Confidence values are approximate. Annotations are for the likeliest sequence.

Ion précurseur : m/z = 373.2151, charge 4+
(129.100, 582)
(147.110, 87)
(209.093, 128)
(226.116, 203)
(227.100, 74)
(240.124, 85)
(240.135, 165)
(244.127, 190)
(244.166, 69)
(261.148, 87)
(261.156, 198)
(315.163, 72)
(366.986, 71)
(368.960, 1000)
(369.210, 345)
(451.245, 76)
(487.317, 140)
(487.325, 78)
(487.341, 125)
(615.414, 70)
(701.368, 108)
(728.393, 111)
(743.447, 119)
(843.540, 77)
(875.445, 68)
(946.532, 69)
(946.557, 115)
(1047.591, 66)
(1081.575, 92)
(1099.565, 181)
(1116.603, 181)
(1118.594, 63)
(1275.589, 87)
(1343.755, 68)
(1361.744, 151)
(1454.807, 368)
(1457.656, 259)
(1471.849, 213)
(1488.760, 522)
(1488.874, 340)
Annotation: 147.110 (y1), 261.156 (y2), 487.325 (y4), 244.166 (y4++), 615.414 (y5), 843.540 (y7), 946.532 (y8), 1047.591 (y9), 1118.594 (y10), 1361.744 (y12), 244.127 (b2), 875.445 (b8), 1116.603 (b10), 1343.755 (b12), 129.100 (y1-H2O), 226.116 (b2-H2O), 227.100 (b2-NH3), 315.163 (b6-H2O++), 728.393 (b7-H2O), 1099.565 (b10-NH3), 368.960 (p-NH3++++), 369.210 (p-NH3++++ iso1)
Call: KDKATCVEKILNK
Match confidence: 0.99
Modified residues: none | Calculated mass: 1488.8334 Da | Bond coverage: 11 of 12 | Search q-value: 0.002 | Species: Bos taurus | Order not shown by the fragments: V7-E8

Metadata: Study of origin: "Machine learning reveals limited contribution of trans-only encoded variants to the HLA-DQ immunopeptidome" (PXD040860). Material from Homo sapiens was analysed. Sample conditions: run type: fraction series; strain: IHW09075; material: HLA-homozygous B lymphoblastoid cells; medium: RPMI with 15% fetal bovine serum and sodium pyruvate; extract: HLA-DQ-bound peptides (SPVL3 antibody affinity eluate); fraction: RP-HPLC fraction 18. These are peptides measured without any protease digest. MS used: TripleTOF 5600.